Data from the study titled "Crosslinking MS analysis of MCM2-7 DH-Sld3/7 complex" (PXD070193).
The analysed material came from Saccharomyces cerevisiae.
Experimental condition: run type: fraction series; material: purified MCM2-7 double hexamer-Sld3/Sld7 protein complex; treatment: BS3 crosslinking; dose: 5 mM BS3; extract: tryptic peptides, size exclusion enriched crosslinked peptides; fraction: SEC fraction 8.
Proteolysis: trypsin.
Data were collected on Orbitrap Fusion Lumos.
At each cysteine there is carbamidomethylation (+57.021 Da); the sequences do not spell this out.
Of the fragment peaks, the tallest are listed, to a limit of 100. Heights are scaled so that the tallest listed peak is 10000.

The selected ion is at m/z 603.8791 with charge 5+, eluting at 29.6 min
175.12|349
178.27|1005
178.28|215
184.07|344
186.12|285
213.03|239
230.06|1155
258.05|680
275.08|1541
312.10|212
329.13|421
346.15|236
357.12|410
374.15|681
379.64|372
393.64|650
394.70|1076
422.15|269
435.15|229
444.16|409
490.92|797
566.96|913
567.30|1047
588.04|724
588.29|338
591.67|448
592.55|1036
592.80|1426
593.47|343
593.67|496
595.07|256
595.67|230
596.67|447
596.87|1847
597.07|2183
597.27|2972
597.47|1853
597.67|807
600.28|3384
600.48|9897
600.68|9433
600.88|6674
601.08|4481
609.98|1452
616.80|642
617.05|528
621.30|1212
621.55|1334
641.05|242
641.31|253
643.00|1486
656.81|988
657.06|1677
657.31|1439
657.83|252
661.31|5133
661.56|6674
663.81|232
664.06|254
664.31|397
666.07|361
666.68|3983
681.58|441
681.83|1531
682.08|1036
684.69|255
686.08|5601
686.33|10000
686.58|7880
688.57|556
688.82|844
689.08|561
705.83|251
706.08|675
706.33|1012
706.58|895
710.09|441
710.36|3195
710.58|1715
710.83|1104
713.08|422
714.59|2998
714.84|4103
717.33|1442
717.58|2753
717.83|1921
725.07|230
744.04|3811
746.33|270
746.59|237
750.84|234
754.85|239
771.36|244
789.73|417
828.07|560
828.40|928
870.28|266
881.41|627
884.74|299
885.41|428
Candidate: CNVCDHTMAVEIDRGVIQEPARCER (0.99)
Modified residues: only the fixed ones
Formula: C120H199N41O42S4
Precursor mass error: +0.4 ppm
Intensity explained: 40%
Bonds covered: 14 of 24
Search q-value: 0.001
Protein: DNA replication licensing factor MCM4 (MCM4, P30665)
Residues: 349-373
Precursor neutral mass: 3014.359 Da
Peaks accounted for: 600.48 (prec-NH3⁵⁺), 600.68 (prec-NH3⁵⁺ M+1), 600.88 (prec-NH3⁵⁺ M+2), 601.08 (prec-NH3⁵⁺ M+3), 666.68 (y17³⁺), 744.04 (y19³⁺), 600.28 (prec-H2O⁵⁺), 710.36 (y18³⁺), 275.08 (b2), 643.00 (y16³⁺), 609.98 (y15³⁺), 394.70 (y6²⁺), 567.30 (y14³⁺ M+1), 828.40 (y21³⁺ M+1), 566.96 (y14³⁺), 490.92 (y12³⁺), 374.15 (b3), 258.05 (b2-NH3), 393.64 (b6²⁺), 881.41 (y22³⁺), 828.07 (y21³⁺), 789.73 (y20³⁺), 357.12 (b3-NH3), 444.16 (b7²⁺), 175.12 (y1), 870.28 (b7-NH3), 657.83 (y11²⁺), 771.36 (y6-NH3), 346.15 (a3), 435.15 (b7-H2O²⁺)